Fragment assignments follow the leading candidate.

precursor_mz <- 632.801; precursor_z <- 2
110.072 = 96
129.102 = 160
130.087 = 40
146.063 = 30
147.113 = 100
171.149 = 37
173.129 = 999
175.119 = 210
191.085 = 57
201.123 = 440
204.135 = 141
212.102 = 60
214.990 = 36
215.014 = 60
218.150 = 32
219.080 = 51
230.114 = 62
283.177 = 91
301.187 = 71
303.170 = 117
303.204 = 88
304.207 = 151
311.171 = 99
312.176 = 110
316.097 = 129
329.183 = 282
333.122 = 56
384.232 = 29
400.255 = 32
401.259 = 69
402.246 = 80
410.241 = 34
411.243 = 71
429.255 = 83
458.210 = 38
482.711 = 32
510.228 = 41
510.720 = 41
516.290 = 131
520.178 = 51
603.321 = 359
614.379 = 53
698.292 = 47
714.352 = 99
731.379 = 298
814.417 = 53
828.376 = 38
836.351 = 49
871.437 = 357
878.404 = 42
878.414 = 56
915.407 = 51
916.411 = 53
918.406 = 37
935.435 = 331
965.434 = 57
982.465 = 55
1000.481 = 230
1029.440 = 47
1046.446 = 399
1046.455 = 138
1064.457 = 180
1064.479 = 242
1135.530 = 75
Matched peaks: 173.13 a2 | 175.12 y1 | 201.12 b2 | 333.12 internal GM(+15.99)Q | 402.25 y3 | 516.29 y4 | 603.32 y5 | 714.35 y6-17 | 731.38 y6 | 814.42 y7-64 | 871.44 y8-64 | 878.41 y7 | 918.41 y8-17 | 935.44 y8 | 1000.48 y9-64 | 1064.48 y9
Top candidate: SLEGM(+15.99)QSNVQR (confidence 0.99)
Calculated mass: 1263.5877 Da | Backbone bonds with an ion: 8 of 10 | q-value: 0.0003 | Stretches of unproven order: S1-L2, V9-Q10

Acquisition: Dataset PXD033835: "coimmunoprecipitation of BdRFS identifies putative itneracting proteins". Origin (species): Brachypodium distachyon. The sample: material: leaf; health: healthy; extract: co-immunoprecipitation eluate, in-gel trypsin digest. enzyme=trypsin. Spectra were acquired on Q Exactive HF. Multiply charged fragments may be listed at their singly charged m/z, since the data were charge-deconvoluted.